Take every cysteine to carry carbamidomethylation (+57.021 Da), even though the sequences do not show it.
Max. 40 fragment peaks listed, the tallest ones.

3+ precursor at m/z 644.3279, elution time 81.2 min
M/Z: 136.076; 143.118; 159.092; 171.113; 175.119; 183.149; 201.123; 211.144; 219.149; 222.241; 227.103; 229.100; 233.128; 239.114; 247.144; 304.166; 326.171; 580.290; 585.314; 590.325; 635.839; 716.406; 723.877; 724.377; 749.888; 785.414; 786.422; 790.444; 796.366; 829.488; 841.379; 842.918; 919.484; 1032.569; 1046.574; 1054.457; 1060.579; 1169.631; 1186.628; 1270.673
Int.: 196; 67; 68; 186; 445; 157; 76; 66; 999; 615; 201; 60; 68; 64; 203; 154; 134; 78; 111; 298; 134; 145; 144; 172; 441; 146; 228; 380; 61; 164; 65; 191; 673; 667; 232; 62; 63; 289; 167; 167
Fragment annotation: 175.119: y1 +R, 590.325: y6, 790.444: y8 +SI, 919.484: y9 +E, 1032.569: y10 +L, 1169.631: y11 +H, 585.314: y11++, 1270.673: y12 +T, 635.839: y12++, 749.888: y14++ +PM, 842.918: y16++ +GE, 247.144: b2 +FV, 304.166: b3 +G, 219.149: a2, 143.118: internal AV-CO, 171.113: internal AV, 201.123: internal SI, 227.103: internal EP, 229.100: internal PM, 239.114: internal TH, 580.290: internal PMTHL
Peptide call: FVGEPMTHLESIASSAVR
Confidence: near certain
Modifications: none
Theoretical neutral mass: 1929.9618 Da
Precursor mass error: +0.0 ppm
Source protein: Pyruvate kinase (KK1_029328, A0A151S2F3)
Protein positions: 373-390
Protein's organism: Cajanus cajan

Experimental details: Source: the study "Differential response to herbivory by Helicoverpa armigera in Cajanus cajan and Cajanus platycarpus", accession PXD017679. Sample source (organism): Cajanus cajan. Sample conditions: material: leaf. The proteins underwent trypsin digestion. The measurements were made on Q Exactive HF.